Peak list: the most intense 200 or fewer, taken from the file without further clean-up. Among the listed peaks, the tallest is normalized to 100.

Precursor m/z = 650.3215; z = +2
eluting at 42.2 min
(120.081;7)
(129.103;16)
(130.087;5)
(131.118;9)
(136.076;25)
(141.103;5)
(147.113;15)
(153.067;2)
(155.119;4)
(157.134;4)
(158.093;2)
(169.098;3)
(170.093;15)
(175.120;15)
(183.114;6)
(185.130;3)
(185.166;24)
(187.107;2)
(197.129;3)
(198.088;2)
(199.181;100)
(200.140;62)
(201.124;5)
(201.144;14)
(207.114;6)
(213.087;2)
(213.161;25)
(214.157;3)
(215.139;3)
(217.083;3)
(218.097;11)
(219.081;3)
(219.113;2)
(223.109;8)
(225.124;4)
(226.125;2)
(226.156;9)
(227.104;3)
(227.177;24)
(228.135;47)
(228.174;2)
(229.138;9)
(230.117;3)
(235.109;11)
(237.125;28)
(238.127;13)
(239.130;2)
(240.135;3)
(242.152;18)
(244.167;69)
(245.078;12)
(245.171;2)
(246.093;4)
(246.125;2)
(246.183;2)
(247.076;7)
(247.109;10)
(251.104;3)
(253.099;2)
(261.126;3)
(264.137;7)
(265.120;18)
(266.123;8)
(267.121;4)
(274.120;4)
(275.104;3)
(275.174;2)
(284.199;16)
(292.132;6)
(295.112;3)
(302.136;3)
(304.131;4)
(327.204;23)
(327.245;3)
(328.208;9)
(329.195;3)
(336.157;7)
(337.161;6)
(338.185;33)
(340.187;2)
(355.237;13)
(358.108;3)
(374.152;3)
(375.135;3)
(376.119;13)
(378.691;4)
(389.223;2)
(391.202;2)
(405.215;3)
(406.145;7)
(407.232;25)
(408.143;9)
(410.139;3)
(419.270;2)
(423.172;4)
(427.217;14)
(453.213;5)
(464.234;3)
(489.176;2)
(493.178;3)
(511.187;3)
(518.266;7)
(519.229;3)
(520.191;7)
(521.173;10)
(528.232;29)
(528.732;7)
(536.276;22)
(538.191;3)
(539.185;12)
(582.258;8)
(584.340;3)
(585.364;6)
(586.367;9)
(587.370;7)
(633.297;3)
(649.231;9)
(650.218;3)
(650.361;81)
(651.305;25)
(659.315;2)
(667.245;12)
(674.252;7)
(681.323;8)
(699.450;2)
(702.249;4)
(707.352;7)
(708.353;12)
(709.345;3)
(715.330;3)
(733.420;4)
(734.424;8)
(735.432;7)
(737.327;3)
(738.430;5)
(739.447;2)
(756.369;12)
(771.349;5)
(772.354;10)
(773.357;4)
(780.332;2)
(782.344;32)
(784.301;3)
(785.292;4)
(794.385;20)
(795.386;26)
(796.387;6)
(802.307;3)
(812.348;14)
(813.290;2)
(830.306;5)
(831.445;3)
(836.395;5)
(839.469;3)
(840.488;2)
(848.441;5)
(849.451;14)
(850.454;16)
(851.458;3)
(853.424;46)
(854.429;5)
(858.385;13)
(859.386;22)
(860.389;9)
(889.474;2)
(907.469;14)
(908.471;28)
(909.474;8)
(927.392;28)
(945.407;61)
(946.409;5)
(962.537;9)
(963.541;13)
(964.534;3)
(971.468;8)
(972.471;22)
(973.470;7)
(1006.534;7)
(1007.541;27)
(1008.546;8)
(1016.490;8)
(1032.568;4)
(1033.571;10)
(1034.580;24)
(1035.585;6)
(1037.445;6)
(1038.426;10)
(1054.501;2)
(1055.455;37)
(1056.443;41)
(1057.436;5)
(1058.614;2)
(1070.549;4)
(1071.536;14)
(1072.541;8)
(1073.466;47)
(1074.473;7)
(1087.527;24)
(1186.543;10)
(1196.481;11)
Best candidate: IIQYM[Oxidation]DEFPK
Certainty: very likely, 95%
Runners-up: none
Modified residues: oxidation on M5 | Molecular formula: C60H90N12O18S | Neutral mass: 1298.628 Da | Residues the ladder does not order: M5-F8
Annotated peaks: {"120.081": "imm F", "129.103": "y1-H2O", "130.087": "y1-NH3", "136.076": "imm Y", "147.113": "y1", "199.181": "a2", "226.156": "y2-H2O", "227.177": "b2", "244.167": "y2", "245.171": "y2+i", "355.237": "b3", "405.215": "int IQY", "528.232": "y8-H2O(2+)", "528.732": "y8-H2O(2+)+i", "539.185": "int M[Oxidation]DEF", "782.344": "y6", "927.392": "y7-H2O", "945.407": "y7", "946.409": "y7+i", "1055.455": "y8-H2O", "1056.443": "y8-NH3", "1073.466": "y8", "1074.473": "y8+i", "1186.543": "y9"}

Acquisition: The enzyme used for digestion was trypsin. Spectrometer: Orbitrap Fusion Lumos.